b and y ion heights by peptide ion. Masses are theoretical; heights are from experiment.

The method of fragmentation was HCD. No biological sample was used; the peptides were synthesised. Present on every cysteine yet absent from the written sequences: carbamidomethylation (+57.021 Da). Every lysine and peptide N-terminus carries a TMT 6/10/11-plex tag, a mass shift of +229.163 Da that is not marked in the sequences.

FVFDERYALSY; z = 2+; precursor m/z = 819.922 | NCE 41
182.081 10 y1
377.239 41 b1
476.307 30 b2
512.277 11 b6++
593.808 2 b7++
623.375 17 b3
629.327 3 b8++
685.869 2 b9++
729.385 1 b10++
738.402 100 b4
772.399 14 y6
867.445 17 b5
901.441 66 y7
1016.468 5 y8
1163.537 5 y9
1186.609 3 b7
1257.646 2 b8
1262.605 7 y10

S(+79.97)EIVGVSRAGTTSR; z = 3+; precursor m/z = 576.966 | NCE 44
175.119 100 y1
262.151 10 y2
363.199 8 y3
374.707 6 y7++
397.169 11 b1
464.246 5 y4
467.757 2 y9++
496.268 13 y10++
521.268 28 y5
526.211 9 b2
545.802 11 y11++
592.305 44 y6
602.344 16 y12++
639.295 20 b3
666.865 6 y13++
748.406 4 y7
795.385 7 b5
835.438 5 y8
934.506 3 y9
991.528 2 y10

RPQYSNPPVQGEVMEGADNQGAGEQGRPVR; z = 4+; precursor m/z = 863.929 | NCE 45
175.119 64 y1
186.124 2 y3++
274.187 2 y2
300.167 2 y8+++
306.195 6 b3++
356.714 9 y6++
371.240 50 y3
386.271 35 b1
387.727 5 b4++
431.243 20 b5++
483.324 11 b2
485.265 3 y9++
488.264 100 b6++
513.776 4 y10++
527.341 3 y4
536.790 85 b7++
577.805 3 y11++
584.363 3 y5
585.317 16 b8++
591.276 3 y17+++
611.383 7 b3
634.826 46 y12++
692.340 3 y13++
698.880 6 b10++
712.421 6 y6
727.391 7 b11++
756.369 13 y15++
774.446 5 b4
791.912 11 b12++
820.890 4 y16++
841.464 3 y7
861.478 12 b5
886.411 2 y17++
975.521 85 b6
1000.466 2 y19++
1026.544 4 y10
1028.977 3 y20++
1268.695 7 b9

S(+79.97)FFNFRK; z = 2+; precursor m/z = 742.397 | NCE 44
376.276 100 y1
397.169 3 b1
470.782 3 y5++
532.377 5 y2
679.445 5 y3
793.488 3 y4
940.557 3 y5
1087.625 3 y6

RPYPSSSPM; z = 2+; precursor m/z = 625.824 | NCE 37
150.058 3 y1
247.111 100 y2
334.143 7 y3
372.224 4 b4++
386.271 18 b1
415.740 8 b5++
459.256 14 b6++
483.324 1 b2
502.772 18 b7++
551.298 4 b8++
605.260 5 y6
646.387 6 b3
830.472 6 b5
865.376 2 y8
917.504 10 b6
1004.536 21 b7

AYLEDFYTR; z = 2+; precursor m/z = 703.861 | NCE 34
175.119 58 y1
276.167 6 y2
301.207 46 b1
439.230 4 y3
464.271 26 b2
577.355 16 b3
586.298 100 y4
701.325 15 y5
706.397 18 b4
821.424 77 b5
830.368 5 y6
943.452 4 y7
968.493 13 b6
1106.515 5 y8
1131.556 4 b7

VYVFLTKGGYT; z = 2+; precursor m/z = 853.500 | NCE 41
283.129 1 y2
329.239 92 b1
492.302 100 b2
591.370 83 b3
655.418 8 b7++
683.929 5 b8++
712.439 8 b9++
738.439 64 b4
754.430 30 y5
851.523 27 b5
855.477 29 y6
952.570 13 b6
968.561 23 y7
1115.630 18 y8
1214.698 8 y9
1377.762 10 y10

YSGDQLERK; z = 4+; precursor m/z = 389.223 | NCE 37
266.692 24 y2++
331.213 35 y3++
376.276 37 y1
387.755 30 y4++
451.785 72 y5++
480.266 15 b2
509.298 45 y6++
537.809 100 y7++
581.325 9 y8++

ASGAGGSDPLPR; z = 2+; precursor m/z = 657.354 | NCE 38
175.119 7 y1
272.172 9 y2
301.207 8 b1
388.239 4 b2
445.261 3 b3
482.309 100 y4
516.298 5 b4
573.319 2 b5
630.341 2 b6
717.373 3 b7
798.410 1 y8
832.400 50 b8
926.469 1 y10
1013.501 2 y11
1042.537 2 b10

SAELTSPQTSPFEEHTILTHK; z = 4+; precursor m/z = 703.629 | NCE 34
257.171 7 y2++
307.695 5 y3++
317.202 4 b1
364.237 3 y4++
376.276 32 y1
388.239 6 b2
420.779 2 y5++
471.303 4 y6++
513.335 30 y2
517.282 52 b3
527.626 19 y11+++
539.832 13 y7++
556.637 3 y12+++
604.353 13 y8++
614.382 37 y3
630.366 51 b4
633.005 1 y14+++
665.356 22 y15+++
668.875 11 y9++
694.367 2 y16+++
727.466 33 y4
731.414 62 b5
742.409 12 y10++
790.935 96 y11++
818.446 100 b6
834.451 38 y12++
840.550 17 y5
884.975 50 y13++
949.004 6 y14++
997.531 19 y15++
1041.047 3 y16++
1043.557 6 b8
1078.657 8 y7
1144.605 2 b9
1207.700 3 y8
1336.742 1 y9

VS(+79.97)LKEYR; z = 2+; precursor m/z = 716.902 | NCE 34
175.119 38 y1
329.239 37 b1
338.182 100 y2
412.745 3 y4++
467.225 9 y3
469.287 10 y5++
496.237 2 b2
548.314 2 b5++
552.786 2 y6++
629.846 3 b6++
824.483 8 y4
937.567 16 y5
1095.622 2 b5

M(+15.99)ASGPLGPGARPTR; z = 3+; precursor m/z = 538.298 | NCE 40
175.119 84 y1
265.164 2 y4++
276.167 3 y2
300.682 3 y5++
329.193 4 y6++
373.219 60 y3
377.206 16 b1
377.720 33 y7++
406.230 30 y8++
448.243 6 b2
462.772 2 y9++
511.299 48 y10++
535.275 8 b3
539.809 49 y11++
583.325 51 y12++
592.296 83 b4
600.358 2 y5
618.844 100 y13++
657.379 6 y6
719.887 1 b13++
754.432 17 y7
802.433 4 b6
811.453 22 y8
859.455 3 b7
924.537 7 y9
1021.590 7 y10
1078.612 3 y11
1165.644 3 y12
1236.681 6 y13